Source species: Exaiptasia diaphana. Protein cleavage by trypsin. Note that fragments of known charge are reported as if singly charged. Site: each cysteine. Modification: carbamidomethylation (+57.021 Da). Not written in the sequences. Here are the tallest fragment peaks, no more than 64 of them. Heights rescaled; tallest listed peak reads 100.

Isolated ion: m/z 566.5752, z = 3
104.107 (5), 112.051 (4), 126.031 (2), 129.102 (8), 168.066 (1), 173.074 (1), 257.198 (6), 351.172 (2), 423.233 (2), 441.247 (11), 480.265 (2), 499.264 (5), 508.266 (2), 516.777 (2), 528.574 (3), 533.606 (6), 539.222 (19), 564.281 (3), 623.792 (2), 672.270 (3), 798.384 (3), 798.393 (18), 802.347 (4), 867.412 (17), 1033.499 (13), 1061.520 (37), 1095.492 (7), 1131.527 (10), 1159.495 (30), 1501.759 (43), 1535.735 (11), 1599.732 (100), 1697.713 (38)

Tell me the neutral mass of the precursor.
It is 1696.704 Da, since (m/z − 1.00728) × 3 gives that value.

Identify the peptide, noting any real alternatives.
  KKS[+79.9663]DPPS[+79.9663]PHIM[+15.9949]ER | 99%

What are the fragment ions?
  564.281 y4
  351.172 y5++
  798.393 y6
  1159.495 y9
  257.198 b2
  129.102 b2++
  539.222 b4
  867.412 y7-H3PO4
  1061.520 y9-H3PO4
  1095.492 y9-CH4SO
  672.270 y11-H3PO4++
  441.247 b4-H3PO4
  802.347 b7-H3PO4
  1697.713 precursor